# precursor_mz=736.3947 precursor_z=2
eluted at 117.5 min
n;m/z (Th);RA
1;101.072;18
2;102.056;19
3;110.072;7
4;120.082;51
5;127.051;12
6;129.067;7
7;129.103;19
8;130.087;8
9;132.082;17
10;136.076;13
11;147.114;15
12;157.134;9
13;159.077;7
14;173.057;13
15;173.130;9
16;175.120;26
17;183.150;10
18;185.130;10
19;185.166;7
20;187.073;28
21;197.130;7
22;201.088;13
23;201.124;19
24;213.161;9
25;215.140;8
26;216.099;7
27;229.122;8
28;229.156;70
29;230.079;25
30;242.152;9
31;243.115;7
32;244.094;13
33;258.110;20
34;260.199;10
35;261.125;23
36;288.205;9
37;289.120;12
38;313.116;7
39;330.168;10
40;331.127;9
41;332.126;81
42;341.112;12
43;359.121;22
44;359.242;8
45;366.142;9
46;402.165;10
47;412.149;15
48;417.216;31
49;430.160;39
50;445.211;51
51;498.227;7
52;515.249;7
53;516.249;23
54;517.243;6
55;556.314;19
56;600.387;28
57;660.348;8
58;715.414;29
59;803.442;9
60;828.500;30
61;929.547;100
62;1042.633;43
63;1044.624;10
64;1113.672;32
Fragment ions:
175.120	y1
288.205	y2
359.242	y3
600.387	y5
715.414	y6
828.500	y7
929.547	y8
1042.633	y9
1113.672	y10
173.057	b2
230.079	b3
359.121	b4
430.160	b5
341.112	b4-H2O
412.149	b5-H2O
331.127	a4
402.165	a5
244.094	int. GGE
258.110	int. GEA
330.168	int. TLD
101.072	immonium Q
102.056	immonium E
First choice: N[Deamidated]GGEAITLDQLALR [98%]
Modifications: deamidation on N1
Matched intensity: 43%
Bonds covered: 11 of 13
From protein: Large ribosomal subunit protein eL18 (RPL18, A0A1D8PK43)
Residues: 117-130
Protein's organism: Candida albicans
Precursor neutral mass: 1470.775 Da
Residues the ladder does not order: N1-G2, Q10-L11

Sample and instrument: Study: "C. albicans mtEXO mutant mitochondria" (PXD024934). The material is from Candida albicans. Experimental condition: material: isolated mitochondria; extract: FASP trypsin digest. Enzymatic digestion was performed using trypsin. MS/MS on LTQ Orbitrap Elite, fragmentation by HCD.